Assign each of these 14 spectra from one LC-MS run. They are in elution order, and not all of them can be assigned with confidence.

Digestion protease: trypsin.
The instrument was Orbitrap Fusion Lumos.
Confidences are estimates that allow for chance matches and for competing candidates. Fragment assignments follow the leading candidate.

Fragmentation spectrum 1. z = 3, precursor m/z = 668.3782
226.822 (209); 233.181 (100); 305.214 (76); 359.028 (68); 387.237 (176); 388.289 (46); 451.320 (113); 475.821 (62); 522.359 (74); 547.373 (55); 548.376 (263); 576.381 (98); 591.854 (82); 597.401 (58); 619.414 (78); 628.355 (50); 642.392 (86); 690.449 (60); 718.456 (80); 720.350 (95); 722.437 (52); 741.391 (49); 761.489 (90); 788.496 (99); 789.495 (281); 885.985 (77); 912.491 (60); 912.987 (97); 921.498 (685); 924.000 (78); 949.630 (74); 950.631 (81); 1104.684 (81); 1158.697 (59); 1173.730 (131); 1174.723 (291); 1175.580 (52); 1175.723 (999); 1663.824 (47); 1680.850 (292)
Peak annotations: 451.320 -> y1 +K(+304.21); 522.359 -> y2 +A; 722.437 -> y4 +AE; 642.392 -> y6++ +K(+304.21)E; 720.350 -> b4; 741.391 -> b8++; 305.214 -> intact tag
Peptide candidates:
1. (+304.21)-NQ(+0.98)GDK(+304.21)EAEAK(+304.21) (outside chance, 30%)
2. (+304.21)-N(+0.98)QGDK(+304.21)EAEAK(+304.21) (outside chance, 30%)
3. none of these (uncertain, 40%)

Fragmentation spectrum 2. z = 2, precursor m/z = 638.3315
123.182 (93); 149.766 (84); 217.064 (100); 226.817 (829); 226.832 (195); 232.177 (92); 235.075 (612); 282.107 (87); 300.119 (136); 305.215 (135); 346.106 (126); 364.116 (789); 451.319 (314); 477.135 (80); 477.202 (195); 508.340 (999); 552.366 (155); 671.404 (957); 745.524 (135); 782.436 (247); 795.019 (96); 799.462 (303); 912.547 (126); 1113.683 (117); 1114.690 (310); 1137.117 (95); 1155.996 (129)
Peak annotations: 451.319 -> y1 +K(+304.21); 508.340 -> y2 +G; 671.404 -> y3 +Y; 799.462 -> y4 +Q; 912.547 -> y5 +L; 235.075 -> b2 +M(+15.99)S; 364.116 -> b3 +E; 477.202 -> b4 +L; 782.436 -> y4-NH3; 217.064 -> b2-H2O; 300.119 -> b3-CH4SO; 346.106 -> b3-H2O; 305.215 -> intact tag
Peptide candidates:
1. M(+15.99)SELQYGK(+304.21) (secure, 99%)

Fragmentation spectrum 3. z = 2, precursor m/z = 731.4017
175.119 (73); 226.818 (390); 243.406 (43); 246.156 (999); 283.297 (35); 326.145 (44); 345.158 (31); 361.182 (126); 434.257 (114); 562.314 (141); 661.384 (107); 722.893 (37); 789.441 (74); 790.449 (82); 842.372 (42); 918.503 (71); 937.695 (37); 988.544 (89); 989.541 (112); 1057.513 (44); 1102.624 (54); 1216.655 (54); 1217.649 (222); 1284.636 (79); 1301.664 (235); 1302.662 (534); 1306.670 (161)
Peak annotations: 175.119 -> y1 +R; 246.156 -> y2 +A; 361.182 -> y3 +N(+0.98); 434.257 -> b1 +(+304.21)-E; 562.314 -> b2 +Q; 661.384 -> b3 +V; 789.441 -> b4 +Q; 988.544 -> b6 +QA; 1216.655 -> b8 +LN(+0.98); 722.893 -> parent-NH3++
Peptide candidates:
1. (+304.21)-EQVQQALN(+0.98)AR (secure, 99%)

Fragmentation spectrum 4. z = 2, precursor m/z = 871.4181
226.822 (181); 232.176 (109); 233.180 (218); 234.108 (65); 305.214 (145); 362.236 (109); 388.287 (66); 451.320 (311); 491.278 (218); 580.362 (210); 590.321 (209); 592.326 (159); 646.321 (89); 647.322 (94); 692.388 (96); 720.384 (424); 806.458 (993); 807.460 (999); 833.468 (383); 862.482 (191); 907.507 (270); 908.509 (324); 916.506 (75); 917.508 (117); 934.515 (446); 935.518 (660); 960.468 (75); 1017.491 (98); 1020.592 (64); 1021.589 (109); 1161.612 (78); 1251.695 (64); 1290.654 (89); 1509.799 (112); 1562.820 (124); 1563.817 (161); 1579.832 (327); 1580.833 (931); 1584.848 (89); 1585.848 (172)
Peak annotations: 234.108 -> y2 +TN; 590.321 -> b3 +(+304.21)-NGN; 960.468 -> b7; 1017.491 -> b8 +G; 305.214 -> intact tag
Peptide candidates:
1. (+304.21)-NGNPSGEGFTSGVTN (favoured, 75%)
2. none of these (outside chance, 25%)

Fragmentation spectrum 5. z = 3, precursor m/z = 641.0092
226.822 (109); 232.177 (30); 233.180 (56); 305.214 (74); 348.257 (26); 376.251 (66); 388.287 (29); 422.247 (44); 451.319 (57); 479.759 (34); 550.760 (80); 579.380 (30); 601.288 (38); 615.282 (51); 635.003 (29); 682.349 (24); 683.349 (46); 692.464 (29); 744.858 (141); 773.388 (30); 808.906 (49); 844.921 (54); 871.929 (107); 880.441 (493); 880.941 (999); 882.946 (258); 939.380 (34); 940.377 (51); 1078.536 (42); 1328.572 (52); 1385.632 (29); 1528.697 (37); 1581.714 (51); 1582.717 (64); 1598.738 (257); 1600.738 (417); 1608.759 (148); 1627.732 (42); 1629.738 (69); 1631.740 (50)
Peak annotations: 451.319 -> y1 +K(+304.21); 579.380 -> y2 +Q; 692.464 -> y3 +I; 422.247 -> y4++ +E(+21.98); 479.759 -> y5++ +D; 773.388 -> y11++; 376.251 -> b1 +(+304.21)-A; 1078.536 -> b8; 348.257 -> a1; 635.003 -> parent-H2O+++; 305.214 -> intact tag
Peptide candidates:
1. (+304.21)-ASSGLNEDEIQK(+304.21) with a sodium ion in place of a proton (+21.982 Da) (unlocalised) (uncertain, 40%)
2. none of these (uncertain, 60%)

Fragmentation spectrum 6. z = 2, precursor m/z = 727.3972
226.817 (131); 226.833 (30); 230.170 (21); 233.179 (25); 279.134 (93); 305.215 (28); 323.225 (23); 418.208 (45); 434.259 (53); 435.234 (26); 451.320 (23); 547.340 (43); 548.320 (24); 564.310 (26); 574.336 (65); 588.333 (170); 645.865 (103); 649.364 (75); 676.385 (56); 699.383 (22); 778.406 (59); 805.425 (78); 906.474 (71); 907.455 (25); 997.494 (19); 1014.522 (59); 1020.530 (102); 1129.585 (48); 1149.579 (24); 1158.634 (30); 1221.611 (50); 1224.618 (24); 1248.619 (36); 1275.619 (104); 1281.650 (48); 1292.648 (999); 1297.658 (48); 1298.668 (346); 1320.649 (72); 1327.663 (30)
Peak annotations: 279.134 -> y2 +PY; 435.234 -> y3 +R; 548.320 -> y4 +I; 649.364 -> y5 +T; 778.406 -> y6 +E; 907.455 -> y7 +E; 1020.530 -> y8 +L; 434.259 -> b1 +(+304.21)-E; 547.340 -> b2 +L; 676.385 -> b3 +E; 805.425 -> b4 +E; 906.474 -> b5 +T; 588.333 -> b7++ +IR; 418.208 -> y3-NH3; 1158.634 -> b7-NH3; 305.215 -> intact tag
Peptide candidates:
1. (+304.21)-ELEETIRPY (secure, 99%)

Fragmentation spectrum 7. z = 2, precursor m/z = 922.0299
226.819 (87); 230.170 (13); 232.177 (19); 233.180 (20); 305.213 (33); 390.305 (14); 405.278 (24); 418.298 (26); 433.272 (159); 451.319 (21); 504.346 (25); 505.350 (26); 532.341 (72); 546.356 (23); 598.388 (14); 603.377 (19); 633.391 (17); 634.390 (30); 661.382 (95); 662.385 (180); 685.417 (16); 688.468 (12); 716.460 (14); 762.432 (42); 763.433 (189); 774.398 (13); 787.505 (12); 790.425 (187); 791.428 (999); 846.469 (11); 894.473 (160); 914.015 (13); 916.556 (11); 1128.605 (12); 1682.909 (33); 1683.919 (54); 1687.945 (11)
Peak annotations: 451.319 -> y1 +K(+304.21); 598.388 -> y2 +F; 685.417 -> y3 +S; 418.298 -> b1 +(+304.21)-L; 546.356 -> b2 +Q; 603.377 -> b3 +G; 716.460 -> b4 +I; 787.505 -> b5 +A; 390.305 -> a1; 688.468 -> a4; 305.213 -> intact tag
Peptide candidates:
1. (+304.21)-LQGIAQ(+0.98)QNSFK(+304.21) (favoured, 70%)
2. (+304.21)-LQGIAQQ(+0.98)NSFK(+304.21) (outside chance, 10%)
3. (+304.21)-LQGIAQQN(+0.98)SFK(+304.21) (outside chance, 10%)

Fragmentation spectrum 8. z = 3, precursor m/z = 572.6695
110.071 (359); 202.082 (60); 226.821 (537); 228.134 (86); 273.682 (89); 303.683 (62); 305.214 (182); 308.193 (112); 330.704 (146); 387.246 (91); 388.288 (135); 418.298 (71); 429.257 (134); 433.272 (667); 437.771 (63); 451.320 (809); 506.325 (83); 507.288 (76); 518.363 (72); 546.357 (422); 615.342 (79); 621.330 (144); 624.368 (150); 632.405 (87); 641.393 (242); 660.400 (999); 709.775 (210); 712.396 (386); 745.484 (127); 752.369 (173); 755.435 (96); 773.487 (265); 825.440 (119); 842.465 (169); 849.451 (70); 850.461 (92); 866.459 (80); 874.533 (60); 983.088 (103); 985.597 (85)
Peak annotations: 451.320 -> y1 +K(+304.21); 641.393 -> y2 +W(+3.99); 755.435 -> y3 +N; 842.465 -> y4 +S; 433.272 -> b1 +(+304.21)-Q; 546.357 -> b2 +L; 660.400 -> b3 +N; 773.487 -> b4 +L; 874.533 -> b5 +T; 624.368 -> y2-NH3; 825.440 -> y4-NH3; 518.363 -> a2; 632.405 -> a3; 745.484 -> a4; 202.082 -> int(SN); 228.134 -> int(LN); 305.214 -> intact tag
Peptide candidates:
1. (+304.21)-QLNLTSNW(+3.99)K(+304.21) (probable, 90%)

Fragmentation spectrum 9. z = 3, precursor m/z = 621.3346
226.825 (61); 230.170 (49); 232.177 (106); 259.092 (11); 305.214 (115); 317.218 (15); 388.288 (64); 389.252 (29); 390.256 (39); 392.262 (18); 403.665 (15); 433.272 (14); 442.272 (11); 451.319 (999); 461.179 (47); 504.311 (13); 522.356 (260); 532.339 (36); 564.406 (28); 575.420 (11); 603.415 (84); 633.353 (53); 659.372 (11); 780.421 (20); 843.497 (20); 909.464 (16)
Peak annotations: 451.319 -> y1 +K(+304.21); 564.406 -> y2 +L; 433.272 -> b1 +(+304.21)-Q; 504.311 -> b2 +A; 633.353 -> b3 +E; 780.421 -> b4 +F; 909.464 -> b5 +Q(+0.98); 259.092 -> int(Q(+0.98)E); 305.214 -> intact tag
Peptide candidates:
1. (+304.21)-QAEFQ(+0.98)EEMLK(+304.21) (secure, 98%)

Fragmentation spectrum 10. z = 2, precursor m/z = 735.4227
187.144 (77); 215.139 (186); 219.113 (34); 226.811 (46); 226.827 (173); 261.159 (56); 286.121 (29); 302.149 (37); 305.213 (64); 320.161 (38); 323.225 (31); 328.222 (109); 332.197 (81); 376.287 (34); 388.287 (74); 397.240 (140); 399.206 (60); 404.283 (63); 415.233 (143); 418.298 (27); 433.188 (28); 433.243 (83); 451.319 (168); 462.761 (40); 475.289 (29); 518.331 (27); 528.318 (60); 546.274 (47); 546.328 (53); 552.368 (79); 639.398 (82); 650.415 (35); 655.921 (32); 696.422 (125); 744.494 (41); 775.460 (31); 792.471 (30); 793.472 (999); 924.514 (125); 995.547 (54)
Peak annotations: 451.319 -> y1 +K(+304.21); 552.368 -> y2 +T; 639.398 -> y3 +S; 696.422 -> y4 +G; 793.472 -> y5 +P; 397.240 -> y5++; 924.514 -> y6 +M; 462.761 -> y6++; 995.547 -> y7 +A; 215.139 -> b2 +TL; 328.222 -> b3 +I; 475.289 -> b4 +F; 546.328 -> b5 +A; 775.460 -> y5-H2O; 528.318 -> b5-H2O; 187.144 -> a2; 518.331 -> a5; 219.113 -> int(FA); 261.159 -> int(IF); 286.121 -> int(MPG); 332.197 -> int(IFA); 305.213 -> intact tag
Peptide candidates:
1. TLIFAMPGSTK(+304.21) (secure, 99%)

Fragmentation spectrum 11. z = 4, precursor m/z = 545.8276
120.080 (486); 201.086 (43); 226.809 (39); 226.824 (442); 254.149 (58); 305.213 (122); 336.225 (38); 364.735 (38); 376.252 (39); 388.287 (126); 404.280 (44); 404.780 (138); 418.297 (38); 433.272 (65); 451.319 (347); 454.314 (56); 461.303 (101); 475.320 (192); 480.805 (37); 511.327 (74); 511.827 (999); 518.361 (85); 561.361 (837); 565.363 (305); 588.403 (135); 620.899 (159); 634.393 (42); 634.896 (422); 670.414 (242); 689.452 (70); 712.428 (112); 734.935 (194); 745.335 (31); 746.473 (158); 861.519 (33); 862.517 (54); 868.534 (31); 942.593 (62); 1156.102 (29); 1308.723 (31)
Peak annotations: 451.319 -> y1 +K(+304.21); 565.363 -> y2 +N; 712.428 -> y3 +F; 376.252 -> b1 +(+304.21)-A; 404.780 -> b2++ +K(+304.21); 454.314 -> b3++ +V; 511.827 -> b4++ +D; 561.361 -> b5++ +V; 634.896 -> b6++ +F; 670.414 -> b7++ +A; 734.935 -> b8++ +E; 201.086 -> int(AE); 746.473 -> int(K(+304.21)VDV); 120.080 -> Imm-F; 305.213 -> intact tag
Peptide candidates:
1. (+304.21)-AK(+304.21)VDVFAEFNK(+304.21) (secure, 99%)

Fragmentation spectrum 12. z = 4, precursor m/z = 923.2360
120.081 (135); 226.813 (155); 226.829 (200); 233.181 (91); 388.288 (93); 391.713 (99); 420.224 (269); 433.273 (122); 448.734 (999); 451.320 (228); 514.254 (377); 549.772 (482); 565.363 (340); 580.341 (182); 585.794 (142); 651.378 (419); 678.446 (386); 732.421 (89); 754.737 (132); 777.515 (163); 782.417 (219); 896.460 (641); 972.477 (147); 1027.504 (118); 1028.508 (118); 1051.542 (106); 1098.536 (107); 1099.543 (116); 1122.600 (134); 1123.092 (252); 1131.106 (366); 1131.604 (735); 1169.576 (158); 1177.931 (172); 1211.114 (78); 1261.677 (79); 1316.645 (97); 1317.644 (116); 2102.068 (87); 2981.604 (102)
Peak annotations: 451.320 -> y1 +K(+304.21); 565.363 -> y2 +N; 678.446 -> y3 +L; 777.515 -> y4 +V; 1131.106 -> y14++; 433.273 -> b2 +(+304.21)-GA; 580.341 -> b3 +F; 651.378 -> b4 +A; 782.417 -> b5 +M; 896.460 -> b7 +GG; 1027.504 -> b8 +M; 1098.536 -> b9 +A; 1169.576 -> b10 +A; 1316.645 -> b11 +F; 1122.600 -> y14-NH3++; 732.421 -> int(PSK(+304.21)D); 120.081 -> Imm-F; 1028.508 -> b8 isotope; 1099.543 -> b9 isotope; 1123.092 -> y14-NH3++ isotope; 1131.604 -> y14++ isotope; 1317.644 -> b11 isotope
Peptide candidates:
1. (+304.21)-GAFAMGGMAAFIPSK(+304.21)DEEHN(+0.98)NQVLNK(+304.21) (uncertain, 40%)
2. (+304.21)-GAFAMGGMAAFIPSK(+304.21)DEEHNN(+0.98)QVLNK(+304.21) (outside chance, 35%)
3. (+304.21)-GAFAMGGMAAFIPSK(+304.21)DEEHNNQ(+0.98)VLNK(+304.21) (outside chance, 25%)

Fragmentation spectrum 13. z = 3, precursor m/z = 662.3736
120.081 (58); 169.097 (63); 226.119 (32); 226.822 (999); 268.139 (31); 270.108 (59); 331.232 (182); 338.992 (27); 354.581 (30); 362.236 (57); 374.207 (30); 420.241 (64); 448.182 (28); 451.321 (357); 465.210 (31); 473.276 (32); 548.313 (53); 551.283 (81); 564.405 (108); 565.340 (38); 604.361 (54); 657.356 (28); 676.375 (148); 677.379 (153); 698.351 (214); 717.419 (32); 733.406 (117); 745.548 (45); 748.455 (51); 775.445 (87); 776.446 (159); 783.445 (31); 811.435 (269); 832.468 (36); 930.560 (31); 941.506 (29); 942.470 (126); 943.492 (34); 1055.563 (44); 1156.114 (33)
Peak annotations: 451.321 -> y1 +K(+304.21); 564.405 -> y2 +L; 331.232 -> y3++ +P; 930.560 -> y6 +GPD; 783.445 -> y11++; 420.241 -> b1 +(+304.21)-N(+0.98); 551.283 -> b2 +M; 698.351 -> b3 +F; 811.435 -> b4 +L; 942.470 -> b5 +M; 1055.563 -> b6 +L; 270.108 -> int(GPD); 120.081 -> Imm-F
Peptide candidates:
1. (+304.21)-N(+0.98)MFLMLGPDPLK(+304.21) (secure, 99%)

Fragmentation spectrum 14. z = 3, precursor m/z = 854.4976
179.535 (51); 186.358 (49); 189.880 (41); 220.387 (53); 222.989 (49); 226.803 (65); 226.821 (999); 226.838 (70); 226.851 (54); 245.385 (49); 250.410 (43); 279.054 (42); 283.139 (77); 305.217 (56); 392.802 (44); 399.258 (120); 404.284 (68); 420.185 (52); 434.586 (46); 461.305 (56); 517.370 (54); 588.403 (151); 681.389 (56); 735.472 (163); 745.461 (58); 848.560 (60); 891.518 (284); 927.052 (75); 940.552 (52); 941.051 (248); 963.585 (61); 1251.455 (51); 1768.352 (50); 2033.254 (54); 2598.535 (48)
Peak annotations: 399.258 -> y4; 681.389 -> y7 +PAN; 404.284 -> b1 +(+304.21)-V; 517.370 -> b2 +L; 588.403 -> b3 +A; 735.472 -> b4 +F; 848.560 -> b5 +L; 963.585 -> b6 +D; 891.518 -> b11++; 941.051 -> b12++ +V; 283.139 -> int(PAN); 305.217 -> intact tag
Peptide candidates:
1. (+304.21)-VLAFLDAEDAK(+304.21)VPANPGIL (secure, 99%)